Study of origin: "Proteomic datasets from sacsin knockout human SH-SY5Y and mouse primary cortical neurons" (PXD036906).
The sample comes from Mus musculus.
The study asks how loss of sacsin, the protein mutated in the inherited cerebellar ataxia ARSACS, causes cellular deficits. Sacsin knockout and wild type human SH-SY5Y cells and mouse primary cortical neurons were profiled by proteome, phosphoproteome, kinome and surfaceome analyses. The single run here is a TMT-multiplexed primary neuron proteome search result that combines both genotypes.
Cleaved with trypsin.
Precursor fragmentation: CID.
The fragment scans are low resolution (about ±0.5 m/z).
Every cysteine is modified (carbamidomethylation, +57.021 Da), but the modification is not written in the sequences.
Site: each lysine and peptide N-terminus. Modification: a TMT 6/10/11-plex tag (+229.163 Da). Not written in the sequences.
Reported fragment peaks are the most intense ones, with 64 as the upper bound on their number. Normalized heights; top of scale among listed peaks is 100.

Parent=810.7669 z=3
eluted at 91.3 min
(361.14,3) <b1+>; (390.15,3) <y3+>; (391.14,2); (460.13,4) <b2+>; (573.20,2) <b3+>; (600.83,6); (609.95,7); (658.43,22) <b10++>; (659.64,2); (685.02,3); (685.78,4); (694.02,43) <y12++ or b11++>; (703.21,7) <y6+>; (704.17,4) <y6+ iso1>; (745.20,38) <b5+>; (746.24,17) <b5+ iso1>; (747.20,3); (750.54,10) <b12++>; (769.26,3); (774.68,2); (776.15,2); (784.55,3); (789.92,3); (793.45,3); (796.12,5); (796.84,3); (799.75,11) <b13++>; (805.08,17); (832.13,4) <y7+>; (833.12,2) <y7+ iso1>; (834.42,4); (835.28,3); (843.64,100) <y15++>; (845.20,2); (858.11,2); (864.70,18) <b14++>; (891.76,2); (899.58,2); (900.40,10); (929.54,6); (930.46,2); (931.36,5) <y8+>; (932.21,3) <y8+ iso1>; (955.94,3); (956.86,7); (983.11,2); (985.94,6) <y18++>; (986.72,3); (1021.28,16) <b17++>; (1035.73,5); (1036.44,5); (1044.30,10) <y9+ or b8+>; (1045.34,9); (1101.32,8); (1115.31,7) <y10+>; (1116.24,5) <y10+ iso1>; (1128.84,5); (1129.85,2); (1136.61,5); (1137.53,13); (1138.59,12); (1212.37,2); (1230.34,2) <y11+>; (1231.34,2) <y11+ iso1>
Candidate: MVLGDIADRDAIVEALETNR [99%]
From protein: SNF-related serine/threonine-protein kinase (Snrk, Q8VDU5) | Residues: 302-321 | Order not shown by the fragments: G4-D5, I6-R9, A11-I12, A15-E17, T18-R20